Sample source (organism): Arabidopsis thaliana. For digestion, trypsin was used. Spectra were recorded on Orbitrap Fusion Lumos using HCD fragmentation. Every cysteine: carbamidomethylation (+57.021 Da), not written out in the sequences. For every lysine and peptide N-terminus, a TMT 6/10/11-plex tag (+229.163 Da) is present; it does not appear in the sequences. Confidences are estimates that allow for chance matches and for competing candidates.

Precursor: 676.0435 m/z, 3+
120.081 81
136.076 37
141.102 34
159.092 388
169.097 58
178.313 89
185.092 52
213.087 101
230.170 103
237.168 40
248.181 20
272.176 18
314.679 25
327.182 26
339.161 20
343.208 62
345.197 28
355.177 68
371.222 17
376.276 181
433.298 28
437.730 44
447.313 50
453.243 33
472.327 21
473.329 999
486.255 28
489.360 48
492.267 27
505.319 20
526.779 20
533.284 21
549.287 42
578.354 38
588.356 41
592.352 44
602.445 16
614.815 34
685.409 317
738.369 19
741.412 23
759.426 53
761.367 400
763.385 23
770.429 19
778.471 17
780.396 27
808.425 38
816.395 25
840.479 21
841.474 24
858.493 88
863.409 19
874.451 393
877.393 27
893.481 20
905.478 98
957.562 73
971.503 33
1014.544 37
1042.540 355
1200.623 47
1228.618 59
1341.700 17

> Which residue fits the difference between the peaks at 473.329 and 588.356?
The step is 115.027; aspartate (D) has residue mass 115.027 and matches it.

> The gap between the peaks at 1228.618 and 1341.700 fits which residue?
Difference 113.082, in line with leucine or isoleucine (L/I) (residue mass 113.084).

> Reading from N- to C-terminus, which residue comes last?
Lysine [K].

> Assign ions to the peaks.
376.28,y1
473.33,y2
237.17,y2^2+
588.36,y3
685.41,y4
343.21,y4^2+
345.20,b1
492.27,b2
549.29,b3
761.37,b5
874.45,b6
971.50,b7
1042.54,b8
1228.62,b9
1341.70,b10
1014.54,a8
1200.62,a9
141.10,internal PA-28
169.10,internal PA
185.09,internal PD-28
213.09,internal PD
355.18,internal PAW
120.08,imm F
159.09,imm W
230.17,whole tag

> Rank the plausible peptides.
{"DFGPDLPAWIPDPK": "99%"}

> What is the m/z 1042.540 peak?
For m/z 1042.540, the assignment is b8: the first 8 residues (DFGPDLPA), charge 1+.

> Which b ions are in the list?
b1, b2, b3, b5, b6, b7, b8, b9 and b10.

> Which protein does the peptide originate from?
Probable acyl-activating enzyme 17, peroxisomal (AAE17, F4KBF3), residues 72 to 85.

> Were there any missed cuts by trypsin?
Zero missed sites.